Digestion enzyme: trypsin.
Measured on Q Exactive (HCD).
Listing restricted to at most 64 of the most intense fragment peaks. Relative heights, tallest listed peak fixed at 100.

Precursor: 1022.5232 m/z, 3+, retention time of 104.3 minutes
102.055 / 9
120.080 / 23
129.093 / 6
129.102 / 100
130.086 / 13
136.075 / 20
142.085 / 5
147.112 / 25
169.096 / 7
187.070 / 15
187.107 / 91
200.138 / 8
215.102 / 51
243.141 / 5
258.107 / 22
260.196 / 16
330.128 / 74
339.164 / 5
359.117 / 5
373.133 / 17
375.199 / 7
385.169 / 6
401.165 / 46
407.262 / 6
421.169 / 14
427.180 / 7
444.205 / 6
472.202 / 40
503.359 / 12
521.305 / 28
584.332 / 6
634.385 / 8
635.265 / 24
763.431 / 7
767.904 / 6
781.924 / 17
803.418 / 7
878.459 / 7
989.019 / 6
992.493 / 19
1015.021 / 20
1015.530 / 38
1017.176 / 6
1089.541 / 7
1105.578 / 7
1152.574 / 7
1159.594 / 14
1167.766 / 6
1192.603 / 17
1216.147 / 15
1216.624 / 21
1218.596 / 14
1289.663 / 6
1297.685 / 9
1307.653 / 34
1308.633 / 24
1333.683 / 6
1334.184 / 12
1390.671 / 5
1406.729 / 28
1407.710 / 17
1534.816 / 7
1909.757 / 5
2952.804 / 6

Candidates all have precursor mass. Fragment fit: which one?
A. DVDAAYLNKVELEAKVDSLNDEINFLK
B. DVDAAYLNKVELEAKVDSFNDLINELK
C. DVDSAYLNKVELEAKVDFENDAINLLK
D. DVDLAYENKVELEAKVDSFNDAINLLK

DVDAAYLNKVELEAKVDSLNDEINFLK, listed as A. For the b and y ions, the match counts are 26 for A, 20 for B, 4 for C and 4 for D.

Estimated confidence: 99%
Ion assignments:
- immonium E, 102.055
- immonium F, 120.080
- y1-H2O, 129.102
- y1-NH3, 130.086
- immonium Y, 136.075
- y1, 147.112
- internal DA, 187.070
- a2, 187.107
- internal AK, 200.138
- b2, 215.102
- internal DAA, 258.107
- y2, 260.196
- b3, 330.128
- internal NDE, 359.117
- internal INF, 375.199
- b4, 401.165
- y3, 407.262
- internal DAAY, 421.169
- a5, 444.205
- b5, 472.202
- y4, 521.305
- y5, 634.385
- b6, 635.265
- y6, 763.431
- y13^2+, 767.904
- y14^2+, 803.418
- y7, 878.459
- y17^2+, 989.019
- y8, 992.493
- b10, 1089.541
- y9, 1105.578
- y20^2+, 1159.594
- y10, 1192.603
- y21^2+, 1216.147
- b11, 1218.596
- y22^2+, 1297.685
- y11, 1307.653
- y12, 1406.729
- y13, 1534.816